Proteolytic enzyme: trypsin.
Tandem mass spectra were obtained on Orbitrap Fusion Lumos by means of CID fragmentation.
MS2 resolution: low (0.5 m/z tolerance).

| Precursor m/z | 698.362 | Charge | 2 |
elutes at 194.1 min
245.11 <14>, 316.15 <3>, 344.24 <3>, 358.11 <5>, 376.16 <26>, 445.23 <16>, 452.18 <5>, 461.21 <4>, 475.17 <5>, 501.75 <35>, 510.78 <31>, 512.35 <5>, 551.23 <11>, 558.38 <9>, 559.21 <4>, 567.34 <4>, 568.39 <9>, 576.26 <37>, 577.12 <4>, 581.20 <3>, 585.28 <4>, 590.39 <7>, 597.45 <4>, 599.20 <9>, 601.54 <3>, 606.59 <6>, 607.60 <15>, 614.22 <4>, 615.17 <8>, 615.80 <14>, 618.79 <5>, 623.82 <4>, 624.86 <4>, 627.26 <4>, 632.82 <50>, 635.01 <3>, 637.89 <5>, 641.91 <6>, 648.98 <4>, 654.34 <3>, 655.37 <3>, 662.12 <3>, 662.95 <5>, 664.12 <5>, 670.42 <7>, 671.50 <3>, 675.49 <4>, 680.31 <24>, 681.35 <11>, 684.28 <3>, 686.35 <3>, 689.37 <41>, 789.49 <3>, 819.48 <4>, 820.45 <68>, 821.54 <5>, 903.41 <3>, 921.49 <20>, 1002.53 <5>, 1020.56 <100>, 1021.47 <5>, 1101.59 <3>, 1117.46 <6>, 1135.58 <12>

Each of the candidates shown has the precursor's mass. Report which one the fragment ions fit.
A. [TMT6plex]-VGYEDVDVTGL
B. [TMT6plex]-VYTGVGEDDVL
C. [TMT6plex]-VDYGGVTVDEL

C
Matched ions (b and y): 0 for A, 2 for B and 11 for C.

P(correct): 0.99
Fragment matches:
  376.16 y3
  475.17 y4
  576.26 y5
  675.49 y6
  789.49 y8
  820.45 b6
  921.49 b7
  1020.56 b8
  1135.58 b9
  358.11 y3-H2O
  903.41 b7-H2O
  1002.53 b8-H2O
  689.37 prec-H2O 2+
  577.12 y5 M+1
  821.54 b6 M+1
  1021.47 b8 M+1